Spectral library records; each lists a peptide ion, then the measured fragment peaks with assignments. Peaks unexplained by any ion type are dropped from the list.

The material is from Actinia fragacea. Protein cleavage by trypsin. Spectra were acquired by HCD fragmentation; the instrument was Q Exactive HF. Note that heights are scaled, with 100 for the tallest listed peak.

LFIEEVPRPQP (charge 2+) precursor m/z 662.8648
101.071	14	imm Q
102.055	18	imm E
116.070	14	y1
120.080	60	imm F
226.117	8	y2-H2O
233.164	93	a2
261.159	78	b2
372.175	16	internal IEE
390.201	10	internal FIE
594.333	100	y5
693.404	29	y6
822.444	50	y7
951.484	71	y8
984.550	17	b8
1064.571	68	y9
Estimated confidence: 0.99

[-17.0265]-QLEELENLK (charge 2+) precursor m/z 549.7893
102.056	84	imm E
129.103	42	y1-H2O
130.087	21	y1-NH3
147.113	45	y1
197.129	100	a2
225.124	52	b2
260.197	29	y2
354.166	36	b3
357.177	28	internal LEN
357.214	13	y3-NH3
374.240	33	y3
485.272	26	y4-H2O
503.282	58	y4
616.367	60	y5
727.397	17	y6-H2O
745.409	32	y6
Estimated confidence: 0.99

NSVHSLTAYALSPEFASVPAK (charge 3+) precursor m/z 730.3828
110.072	10	imm H
120.081	45	imm F
129.103	27	y1-H2O
130.087	12	y1-NH3
136.076	100	imm Y
147.113	26	y1
157.134	7	internal AL-CO
185.092	8	internal SP
185.129	7	internal AL
199.108	15	internal PE-CO
200.140	12	y2-H2O
201.124	18	y2-NH3
218.150	9	y2
227.103	31	internal PE
235.109	7	internal AY
272.161	8	internal ALS
315.203	81	y3
374.172	16	internal PEF
414.271	10	y4
438.210	9	b4
445.209	14	internal PEFA
473.255	37	y9^2+
487.242	12	b9^2+
501.306	12	y5
516.773	6	y10^2+
522.759	13	b10^2+
525.241	11	b5
532.242	14	internal PEFAS
572.340	15	y6
620.316	7	b6-H2O
631.310	9	internal PEFASV
638.325	10	b6
719.409	25	y7
721.357	8	b7-H2O
739.373	12	b7
792.400	31	b8-H2O
810.410	39	b8
848.452	15	y8
945.503	68	y9
973.473	40	b9
1032.537	24	y10
1044.511	60	b10
1145.620	7	y11
1157.594	9	b11
Estimated confidence: 0.99

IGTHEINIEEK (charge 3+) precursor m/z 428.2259
102.055	100	imm E
110.071	97	imm H
129.102	83	y1-H2O
130.086	41	y1-NH3
147.112	62	y1
258.144	50	y2-H2O
276.155	59	y2
278.124	16	internal GTH-H2O
296.134	22	internal GTH
357.175	12	internal EIN
387.186	39	y3-H2O
405.198	17	y3
425.177	57	internal GTHE
506.257	78	y8^2+
518.280	16	y4
538.260	33	b5
556.781	12	y9^2+
576.285	21	y10-H2O^2+
585.291	55	y10^2+
632.323	33	y5
745.404	46	y6
765.387	25	b7
874.448	43	y7
Estimated confidence: 0.99

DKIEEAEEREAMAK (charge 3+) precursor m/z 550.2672
102.056	5	imm E
104.053	7	imm M
129.103	100	y1-H2O
130.087	21	y1-NH3
147.113	33	y1
200.140	4	y2-H2O
201.124	4	y2-NH3
215.139	7	internal IE-CO
218.150	15	y2
226.119	34	b2-H2O
227.103	5	b2-NH3
231.098	3	internal EE-CO
243.134	7	internal IE
244.129	20	b2
259.093	3	internal EE
329.219	3	a3
339.203	7	b3-H2O
349.191	4	y3
357.214	10	b3
417.711	8	y7^2+
420.226	3	y4
511.925	8	y13^3+
517.751	7	y9^2+
544.263	4	parent-H2O^3+
544.594	5	parent-NH3^3+
573.263	3	y10-H2O^2+
582.272	13	y10^2+
615.286	4	b10^2+
637.787	10	y11-H2O^2+
646.793	43	y11^2+
650.806	5	b11^2+
703.335	42	y12^2+
705.368	3	y6
834.417	4	y7
963.457	4	y8
1034.494	7	y9
1163.536	7	y10
1292.576	3	y11
Estimated confidence: 0.99